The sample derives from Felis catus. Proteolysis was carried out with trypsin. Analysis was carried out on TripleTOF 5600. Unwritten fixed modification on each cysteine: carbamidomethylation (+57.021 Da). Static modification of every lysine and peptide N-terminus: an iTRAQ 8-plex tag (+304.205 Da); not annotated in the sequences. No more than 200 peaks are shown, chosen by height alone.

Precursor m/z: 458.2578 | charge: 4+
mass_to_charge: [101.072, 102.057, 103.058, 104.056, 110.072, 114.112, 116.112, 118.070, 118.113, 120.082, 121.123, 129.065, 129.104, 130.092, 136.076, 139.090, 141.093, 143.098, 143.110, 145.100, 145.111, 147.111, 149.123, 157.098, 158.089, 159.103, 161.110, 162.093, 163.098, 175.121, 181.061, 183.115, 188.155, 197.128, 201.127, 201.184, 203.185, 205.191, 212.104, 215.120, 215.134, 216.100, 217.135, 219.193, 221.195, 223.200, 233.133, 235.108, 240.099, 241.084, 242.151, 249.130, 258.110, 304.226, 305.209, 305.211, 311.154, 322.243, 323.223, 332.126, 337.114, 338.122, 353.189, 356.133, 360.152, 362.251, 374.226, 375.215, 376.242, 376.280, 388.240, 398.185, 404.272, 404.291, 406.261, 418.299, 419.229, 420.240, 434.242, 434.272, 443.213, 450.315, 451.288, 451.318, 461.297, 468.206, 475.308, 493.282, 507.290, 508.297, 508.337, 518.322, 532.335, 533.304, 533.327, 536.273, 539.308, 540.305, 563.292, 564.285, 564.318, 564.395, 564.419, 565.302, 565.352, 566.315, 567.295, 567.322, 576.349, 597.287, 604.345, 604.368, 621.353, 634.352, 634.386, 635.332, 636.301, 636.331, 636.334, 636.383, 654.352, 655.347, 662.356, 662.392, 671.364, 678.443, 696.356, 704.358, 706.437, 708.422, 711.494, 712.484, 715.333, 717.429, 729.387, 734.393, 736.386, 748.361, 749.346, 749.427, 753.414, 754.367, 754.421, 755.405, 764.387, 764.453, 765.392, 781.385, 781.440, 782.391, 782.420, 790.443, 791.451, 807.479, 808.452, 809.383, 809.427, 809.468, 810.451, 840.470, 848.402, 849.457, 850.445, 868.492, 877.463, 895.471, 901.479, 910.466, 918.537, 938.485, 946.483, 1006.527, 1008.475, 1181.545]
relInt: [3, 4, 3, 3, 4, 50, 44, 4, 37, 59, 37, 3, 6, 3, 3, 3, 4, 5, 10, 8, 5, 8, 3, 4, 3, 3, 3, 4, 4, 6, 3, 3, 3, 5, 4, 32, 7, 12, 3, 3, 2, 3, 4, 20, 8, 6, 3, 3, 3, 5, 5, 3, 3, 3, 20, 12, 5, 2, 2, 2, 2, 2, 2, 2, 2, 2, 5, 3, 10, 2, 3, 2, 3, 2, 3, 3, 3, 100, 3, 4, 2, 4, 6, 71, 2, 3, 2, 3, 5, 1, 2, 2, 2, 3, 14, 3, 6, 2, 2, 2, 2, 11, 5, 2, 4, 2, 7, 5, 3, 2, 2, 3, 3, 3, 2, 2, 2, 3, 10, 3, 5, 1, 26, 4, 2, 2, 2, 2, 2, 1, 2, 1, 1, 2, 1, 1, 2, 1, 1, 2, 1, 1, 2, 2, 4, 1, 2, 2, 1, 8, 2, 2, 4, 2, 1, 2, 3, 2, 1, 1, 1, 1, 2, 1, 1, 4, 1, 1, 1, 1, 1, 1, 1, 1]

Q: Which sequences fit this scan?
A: DFSQLQENLK (secure)

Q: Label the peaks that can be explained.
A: b1 (420.240), y1 (451.318), tag reporter (114.112), tag reporter (116.112), tag reporter (118.113), tag reporter (121.123), intact tag (305.211), y2 (564.395), b4 (782.391), b2 (567.295), a2 (539.308), b3 (654.352), b4-H2O (764.387), b5 (895.471), Q immonium (101.072), b3-H2O (636.331), b4-H2O iso1 (765.392), y4-NH3 (790.443), y3 (678.443), y4 (807.479), b5-H2O (877.463), b6-NH3 (1006.527)

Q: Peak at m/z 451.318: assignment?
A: m/z 451.318 is assigned as y1, that is, the last residue (K), charge 1+.

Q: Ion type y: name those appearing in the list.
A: y1, y2, y3 and y4.

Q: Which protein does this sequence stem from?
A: SAP domain-containing protein (CCAR1, A0ABI7XTY3), residues 1074 to 1083.

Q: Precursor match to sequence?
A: Against the calculated m/z of 458.2609, the error is -6.7 ppm.